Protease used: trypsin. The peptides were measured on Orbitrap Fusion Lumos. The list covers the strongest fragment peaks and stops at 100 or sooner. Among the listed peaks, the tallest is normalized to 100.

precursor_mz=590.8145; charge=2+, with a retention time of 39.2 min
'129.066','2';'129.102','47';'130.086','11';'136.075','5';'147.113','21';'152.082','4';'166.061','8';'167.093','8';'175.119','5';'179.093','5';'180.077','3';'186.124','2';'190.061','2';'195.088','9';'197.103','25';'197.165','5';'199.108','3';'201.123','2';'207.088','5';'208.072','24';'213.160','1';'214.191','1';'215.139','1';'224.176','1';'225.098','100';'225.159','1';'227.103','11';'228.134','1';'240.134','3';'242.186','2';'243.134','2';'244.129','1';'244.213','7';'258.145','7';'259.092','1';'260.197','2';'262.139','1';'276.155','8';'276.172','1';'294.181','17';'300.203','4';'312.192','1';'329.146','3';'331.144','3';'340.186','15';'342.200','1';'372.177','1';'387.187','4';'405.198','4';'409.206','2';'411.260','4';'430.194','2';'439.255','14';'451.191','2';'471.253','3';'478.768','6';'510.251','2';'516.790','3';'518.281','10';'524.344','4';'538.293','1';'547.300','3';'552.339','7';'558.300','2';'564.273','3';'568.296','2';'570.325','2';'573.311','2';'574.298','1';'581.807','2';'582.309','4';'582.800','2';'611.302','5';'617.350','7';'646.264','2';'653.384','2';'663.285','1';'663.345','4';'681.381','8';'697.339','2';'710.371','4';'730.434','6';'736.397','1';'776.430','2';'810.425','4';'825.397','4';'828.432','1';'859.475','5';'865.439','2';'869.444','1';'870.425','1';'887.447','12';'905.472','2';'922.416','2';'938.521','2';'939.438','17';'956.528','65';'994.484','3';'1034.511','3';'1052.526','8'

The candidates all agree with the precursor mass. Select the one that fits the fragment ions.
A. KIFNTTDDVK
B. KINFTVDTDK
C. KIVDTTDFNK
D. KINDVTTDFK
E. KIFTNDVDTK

D, i.e. KINDVTTDFK. b and y ions with a match: 5 for A, 7 for B, 5 for C, 14 for D and 5 for E.

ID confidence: high, 99%
Annotated peaks:
129.102,y1-H2O
147.113,y1
294.181,y2
939.438,y8
887.447,b8
130.086,y1-NH3
1052.526,y9
611.302,y5
710.371,y6
825.397,y7
1034.511,b9
471.253,b4
242.186,b2
409.206,y3
570.325,b5
510.251,y4
581.807,parent-H2O++
922.416,y8-NH3
214.191,a2
276.172,y2-H2O
870.425,b8-NH3
224.176,b2-H2O
225.159,b2-NH3
869.444,b8-H2O
Looks chimeric with: SHPEIVLEEK, 2+, precursor 590.81. Ions: b2 225.098, y2 276.155, y3 405.198, b4 451.191, y4 518.281, b5 564.273, y5 617.350, b6 663.345, y6 730.434, b7 776.430, y7 859.475, b8 905.472, y8 956.528